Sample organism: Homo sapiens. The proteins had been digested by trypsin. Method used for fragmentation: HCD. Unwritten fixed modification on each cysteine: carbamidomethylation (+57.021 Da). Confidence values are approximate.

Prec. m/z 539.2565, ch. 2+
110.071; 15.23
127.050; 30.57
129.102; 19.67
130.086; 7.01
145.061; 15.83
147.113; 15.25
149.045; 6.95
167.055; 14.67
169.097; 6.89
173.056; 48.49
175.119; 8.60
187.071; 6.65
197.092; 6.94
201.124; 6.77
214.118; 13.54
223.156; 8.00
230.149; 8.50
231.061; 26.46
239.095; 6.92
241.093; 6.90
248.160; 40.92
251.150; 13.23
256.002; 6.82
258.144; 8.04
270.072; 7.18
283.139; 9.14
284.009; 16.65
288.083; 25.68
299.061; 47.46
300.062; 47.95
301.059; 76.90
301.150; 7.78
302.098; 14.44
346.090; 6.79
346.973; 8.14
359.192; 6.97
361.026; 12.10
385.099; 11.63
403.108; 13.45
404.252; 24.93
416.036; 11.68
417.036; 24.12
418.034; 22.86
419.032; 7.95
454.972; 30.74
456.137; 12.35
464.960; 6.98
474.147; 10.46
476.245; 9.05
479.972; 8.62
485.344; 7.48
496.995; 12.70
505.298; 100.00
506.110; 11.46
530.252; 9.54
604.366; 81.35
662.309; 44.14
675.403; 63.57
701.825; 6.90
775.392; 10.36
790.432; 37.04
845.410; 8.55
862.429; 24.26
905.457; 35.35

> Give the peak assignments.
147.113 y1 +K, 248.160 y2 +T, 404.252 y4 +GV, 505.298 y5 +T, 604.366 y6 +V, 675.403 y7 +A, 790.432 y8 +N(+0.98), 905.457 y9 +D, 173.056 b2 +GD, 288.083 b3 +D, 403.108 b4 +N(+0.98), 474.147 b5 +A, 129.102 y1-H2O, 130.086 y1-NH3, 230.149 y2-H2O, 270.072 b3-H2O, 385.099 b4-H2O, 456.137 b5-H2O, 145.061 a2, 530.252 precursor-H2O(2+), 187.071 int. N(+0.98)A, 201.124 int. VT, 231.061 int. DD, 258.144 int. VTG, 302.098 int. DN(+0.98)A, 346.090 int. DDN(+0.98), 359.192 int. TGVT

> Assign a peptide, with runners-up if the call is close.
  GDDN(+0.98)AVTGVTK 0.99

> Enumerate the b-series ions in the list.
b2, b3, b4 and b5.